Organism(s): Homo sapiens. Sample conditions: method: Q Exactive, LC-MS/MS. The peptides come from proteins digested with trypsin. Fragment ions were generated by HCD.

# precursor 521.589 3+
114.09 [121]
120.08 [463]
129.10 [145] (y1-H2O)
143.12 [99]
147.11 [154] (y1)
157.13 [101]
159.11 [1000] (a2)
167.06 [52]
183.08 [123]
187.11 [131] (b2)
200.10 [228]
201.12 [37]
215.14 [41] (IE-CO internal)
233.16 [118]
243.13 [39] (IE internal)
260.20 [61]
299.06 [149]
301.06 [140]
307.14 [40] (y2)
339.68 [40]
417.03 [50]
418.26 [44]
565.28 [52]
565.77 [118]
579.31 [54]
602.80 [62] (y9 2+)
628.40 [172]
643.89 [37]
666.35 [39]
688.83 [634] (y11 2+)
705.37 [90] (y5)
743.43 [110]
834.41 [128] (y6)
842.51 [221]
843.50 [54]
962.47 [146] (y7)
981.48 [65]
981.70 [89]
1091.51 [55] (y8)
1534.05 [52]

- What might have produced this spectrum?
  SVGDIEQELERC[+57.0215]K, probability 99%

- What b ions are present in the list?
  b2.

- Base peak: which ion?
  Peak at m/z 159.11, assigned a2: the first 2 residues (SV), charge 1+, minus CO.

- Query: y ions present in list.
  y1, y2, y5, y6, y7, y8, y9 and y11.